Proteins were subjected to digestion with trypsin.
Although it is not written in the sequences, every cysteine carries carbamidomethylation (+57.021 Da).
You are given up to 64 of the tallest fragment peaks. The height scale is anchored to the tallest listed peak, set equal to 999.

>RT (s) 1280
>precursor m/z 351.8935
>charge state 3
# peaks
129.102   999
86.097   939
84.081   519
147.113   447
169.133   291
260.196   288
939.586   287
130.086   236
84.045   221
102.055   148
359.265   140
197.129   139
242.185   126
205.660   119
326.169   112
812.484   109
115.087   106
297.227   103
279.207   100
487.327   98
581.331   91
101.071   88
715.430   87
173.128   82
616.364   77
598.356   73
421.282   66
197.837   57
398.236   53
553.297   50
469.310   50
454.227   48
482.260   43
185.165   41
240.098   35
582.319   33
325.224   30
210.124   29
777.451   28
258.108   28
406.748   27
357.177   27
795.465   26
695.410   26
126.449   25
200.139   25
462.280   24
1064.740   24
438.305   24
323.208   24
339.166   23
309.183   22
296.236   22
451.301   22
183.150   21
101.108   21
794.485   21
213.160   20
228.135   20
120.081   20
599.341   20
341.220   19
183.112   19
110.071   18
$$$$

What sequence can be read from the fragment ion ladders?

Precursor at m/z 351.8935 and 3+, hence neutral mass 1052.659 Da.

y ions in order from the C-terminus, measured from water plus a proton (19.018):
y1 147.113: +128.095 = K
y2 260.196: +113.083 = L/I
y3 359.265: +99.069 = V
y4 487.327: +128.062 = Q
y5 616.364: +129.037 = E
y6 715.430: +99.066 = V
y7 812.484: +97.054 = P
The whole peptide (MH+) lies 241.18 above the last y ion, matching a gap that could be K + L/I

b ladder (N-terminus first), start = proton (1.007):
b2 242.185: +241.178 = a gap that could be K + L/I
b4 438.305: +196.120 = a gap that could be P + V
b6 695.410: +257.105 = a gap that could be A + W, or E + Q
b7 794.485: +99.075 = V
Whole peptide (MH+, less water) minus the last b ion: 241.17 = a gap that could be K + L/I

Combined: <241.178>PVEQVLK. These steps give only the mass of each gap. L stands for leucine or isoleucine, which have the same mass.

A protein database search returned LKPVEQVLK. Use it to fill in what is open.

LK weighs 241.179, for the gap of 241.178.
Calculated mass 1052.659 Da; observed 1052.659 Da.

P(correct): 99%
Peak assignments:
147.113: y1
260.196: y2
359.265: y3
487.327: y4
616.364: y5
715.430: y6
812.484: y7
406.748: y7++
242.185: b2
438.305: b4
695.410: b6
794.485: b7
129.102: y1-H2O
130.086: y1-NH3
469.310: y4-H2O
598.356: y5-H2O
599.341: y5-NH3
795.465: y7-NH3
398.236: y7-NH3++
462.280: y8-NH3++
421.282: b4-NH3
777.451: b7-NH3
169.133: internal PV-CO
185.165: internal VL-CO
197.129: internal PV
200.139: internal QV-CO
213.160: internal VL
228.135: internal QV
240.098: internal EQ-H2O
258.108: internal EQ
325.224: internal KPV
326.169: internal PVE
339.166: internal VEQ-H2O
341.220: internal QVL
357.177: internal VEQ
454.227: internal PVEQ
553.297: internal PVEQV
84.045: imm E-H2O
84.081: imm K-NH3
86.097: imm L/I
101.071: imm Q
101.108: imm K
102.055: imm E